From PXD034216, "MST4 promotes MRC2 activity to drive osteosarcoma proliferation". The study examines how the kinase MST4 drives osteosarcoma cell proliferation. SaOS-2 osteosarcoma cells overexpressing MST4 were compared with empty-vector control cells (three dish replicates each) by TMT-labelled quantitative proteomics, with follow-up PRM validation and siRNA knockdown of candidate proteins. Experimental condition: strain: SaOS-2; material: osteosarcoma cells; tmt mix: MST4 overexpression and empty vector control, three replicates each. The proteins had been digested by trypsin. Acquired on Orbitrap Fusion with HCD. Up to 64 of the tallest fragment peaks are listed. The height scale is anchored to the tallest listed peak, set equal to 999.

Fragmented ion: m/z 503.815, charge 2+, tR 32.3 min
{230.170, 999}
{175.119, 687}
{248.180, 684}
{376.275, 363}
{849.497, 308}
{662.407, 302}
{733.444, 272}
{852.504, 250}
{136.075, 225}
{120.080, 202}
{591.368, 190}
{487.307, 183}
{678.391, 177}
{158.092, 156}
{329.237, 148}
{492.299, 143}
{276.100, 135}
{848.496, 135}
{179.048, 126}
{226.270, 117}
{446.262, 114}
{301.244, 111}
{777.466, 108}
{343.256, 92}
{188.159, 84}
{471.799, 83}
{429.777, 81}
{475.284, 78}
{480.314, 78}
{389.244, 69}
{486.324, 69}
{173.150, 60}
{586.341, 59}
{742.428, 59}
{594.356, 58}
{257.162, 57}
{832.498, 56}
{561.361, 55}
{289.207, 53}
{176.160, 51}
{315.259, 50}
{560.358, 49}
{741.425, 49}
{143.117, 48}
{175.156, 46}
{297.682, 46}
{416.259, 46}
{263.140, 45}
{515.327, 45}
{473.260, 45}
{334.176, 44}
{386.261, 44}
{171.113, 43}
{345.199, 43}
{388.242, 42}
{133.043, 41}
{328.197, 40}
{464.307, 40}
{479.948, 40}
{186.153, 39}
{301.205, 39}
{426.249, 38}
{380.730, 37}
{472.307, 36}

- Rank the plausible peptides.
  (+229.16)-VYVAAVR (confidence 99%)

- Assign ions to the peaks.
  136.075 Imm-Y; 158.092 y1-NH3; 175.119 y1; 230.170 intact tag; 257.162 y2-NH3; 301.244 a1; 328.197 y3-NH3; 329.237 b1; 334.176 internal YVA; 416.259 y4; 464.307 a2; 492.299 b2; 515.327 y5; 591.368 b3; 662.407 b4; 678.391 y6; 733.444 b5

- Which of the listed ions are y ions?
  y1, y4, y5 and y6.